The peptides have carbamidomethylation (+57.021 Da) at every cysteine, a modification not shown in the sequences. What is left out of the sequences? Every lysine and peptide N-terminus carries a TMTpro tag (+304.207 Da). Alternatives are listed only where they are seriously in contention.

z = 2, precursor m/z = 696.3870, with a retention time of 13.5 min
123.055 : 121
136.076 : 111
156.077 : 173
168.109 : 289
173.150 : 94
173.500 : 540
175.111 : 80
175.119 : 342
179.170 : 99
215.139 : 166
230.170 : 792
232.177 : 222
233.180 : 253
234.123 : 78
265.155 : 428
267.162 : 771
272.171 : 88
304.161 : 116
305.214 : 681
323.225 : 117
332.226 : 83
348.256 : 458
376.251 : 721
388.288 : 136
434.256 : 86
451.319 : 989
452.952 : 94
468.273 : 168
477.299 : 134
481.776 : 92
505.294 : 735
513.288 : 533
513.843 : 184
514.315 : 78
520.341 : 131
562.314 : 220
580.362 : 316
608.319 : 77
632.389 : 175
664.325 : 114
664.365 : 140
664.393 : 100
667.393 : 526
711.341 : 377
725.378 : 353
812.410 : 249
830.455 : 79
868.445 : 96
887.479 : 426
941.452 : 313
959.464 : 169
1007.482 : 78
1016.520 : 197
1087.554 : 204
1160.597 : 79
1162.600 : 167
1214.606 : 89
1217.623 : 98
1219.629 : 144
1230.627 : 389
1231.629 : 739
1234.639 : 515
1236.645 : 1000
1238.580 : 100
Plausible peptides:
- AEGYSEK (prob. 99%)
Modified residues: only the fixed ones; Bond coverage: 6 of 6; From protein: F-box only protein 6 (Fbxo6, Q923V4); Species: Rattus norvegicus; Measured neutral mass: 1390.759 Da; Order taken from the database: none
Fragment annotation:
123.055 : 121 (none)
136.076 : 111 (imm(Y))
156.077 : 173 (none)
168.109 : 289 (none)
173.150 : 94 (none)
173.500 : 540 (none)
175.111 : 80 (none)
175.119 : 342 (none)
179.170 : 99 (none)
215.139 : 166 (none)
230.170 : 792 (none)
232.177 : 222 (none)
233.180 : 253 (none)
234.123 : 78 (none)
265.155 : 428 (none)
267.162 : 771 (none)
272.171 : 88 (none)
304.161 : 116 (none)
305.214 : 681 (tag ion)
323.225 : 117 (none)
332.226 : 83 (none)
348.256 : 458 (a1)
376.251 : 721 (b1)
388.288 : 136 (none)
434.256 : 86 (none)
451.319 : 989 (y1)
452.952 : 94 (none)
468.273 : 168 (none)
477.299 : 134 (a2)
481.776 : 92 (none)
505.294 : 735 (b2)
513.288 : 533 (none)
513.843 : 184 (none)
514.315 : 78 (none)
520.341 : 131 (none)
562.314 : 220 (b3)
580.362 : 316 (y2)
608.319 : 77 (none)
632.389 : 175 (none)
664.325 : 114 (none)
664.365 : 140 (none)
664.393 : 100 (none)
667.393 : 526 (y3)
711.341 : 377 (none)
725.378 : 353 (b4)
812.410 : 249 (b5)
830.455 : 79 (y4)
868.445 : 96 (none)
887.479 : 426 (y5)
941.452 : 313 (b6)
959.464 : 169 (none)
1007.482 : 78 (none)
1016.520 : 197 (y6)
1087.554 : 204 (none)
1160.597 : 79 (none)
1162.600 : 167 (none)
1214.606 : 89 (none)
1217.623 : 98 (none)
1219.629 : 144 (none)
1230.627 : 389 (none)
1231.629 : 739 (none)
1234.639 : 515 (none)
1236.645 : 1000 (none)
1238.580 : 100 (none)

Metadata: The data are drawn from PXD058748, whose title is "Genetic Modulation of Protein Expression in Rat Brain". The sample is from Rattus norvegicus. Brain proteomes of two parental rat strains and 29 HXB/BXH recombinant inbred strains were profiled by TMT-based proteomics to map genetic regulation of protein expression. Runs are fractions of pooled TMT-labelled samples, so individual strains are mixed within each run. Digestion enzyme: trypsin. Peptides were fragmented with HCD and the spectra were recorded on Orbitrap Fusion.